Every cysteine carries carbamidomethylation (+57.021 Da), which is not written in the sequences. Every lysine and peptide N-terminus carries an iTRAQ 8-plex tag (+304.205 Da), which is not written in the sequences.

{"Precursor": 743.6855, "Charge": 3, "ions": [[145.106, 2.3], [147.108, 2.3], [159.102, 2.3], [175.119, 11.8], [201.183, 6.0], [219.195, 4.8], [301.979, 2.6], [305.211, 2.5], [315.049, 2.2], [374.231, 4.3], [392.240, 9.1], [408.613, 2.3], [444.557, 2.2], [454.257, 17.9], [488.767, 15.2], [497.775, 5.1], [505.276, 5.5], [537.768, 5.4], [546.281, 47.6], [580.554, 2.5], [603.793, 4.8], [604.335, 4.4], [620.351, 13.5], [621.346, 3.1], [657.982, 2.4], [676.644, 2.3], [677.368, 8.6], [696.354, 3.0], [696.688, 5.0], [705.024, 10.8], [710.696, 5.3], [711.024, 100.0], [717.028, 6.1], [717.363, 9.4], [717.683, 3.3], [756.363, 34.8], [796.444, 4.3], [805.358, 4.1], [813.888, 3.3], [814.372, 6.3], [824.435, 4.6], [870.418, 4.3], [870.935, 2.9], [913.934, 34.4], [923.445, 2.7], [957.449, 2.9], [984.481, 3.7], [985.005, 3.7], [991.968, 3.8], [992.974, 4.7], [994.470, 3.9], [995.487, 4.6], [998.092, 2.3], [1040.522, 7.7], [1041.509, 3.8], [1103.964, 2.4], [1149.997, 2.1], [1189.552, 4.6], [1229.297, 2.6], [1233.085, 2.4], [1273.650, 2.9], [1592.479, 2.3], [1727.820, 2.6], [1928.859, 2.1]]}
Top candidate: SIDGFTDDS(ph)FRVTQTR
Estimated confidence: confident
Next best: n/a
Calculated mass: 2228.0417 Da
Bond coverage: 10 of 15
Residues whose order the peaks leave open: I2-D3, T6-D7, F10-R11, T13-T15
Fragment assignments:
m/z 175.119: y1
m/z 505.276: y4
m/z 604.335: y5
m/z 454.257: y7^2+
m/z 537.768: y8^2+
m/z 1189.552: y9
m/z 805.358: y13^2+
m/z 392.240: b1
m/z 620.351: b3
m/z 677.368: b4
m/z 824.435: b5
m/z 1040.522: b7
m/z 488.767: y8-H3PO4^2+
m/z 546.281: y9-H3PO4^2+
m/z 603.793: y10-H3PO4^2+
m/z 756.363: y13-H3PO4^2+
m/z 870.418: y15-H3PO4^2+
m/z 813.888: b12-H3PO4^2+
m/z 1727.820: b13-H3PO4
m/z 796.444: a5
m/z 711.024: p-H3PO4^3+
m/z 305.211: cleaved tag
m/z 621.346: b3 isotope
m/z 1041.509: b7 isotope

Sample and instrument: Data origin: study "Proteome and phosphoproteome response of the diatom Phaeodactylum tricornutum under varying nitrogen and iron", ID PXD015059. Sample from Phaeodactylum tricornutum. Sample conditions: material: cells; fraction: fraction 2. Which instrument? LTQ Orbitrap Velos.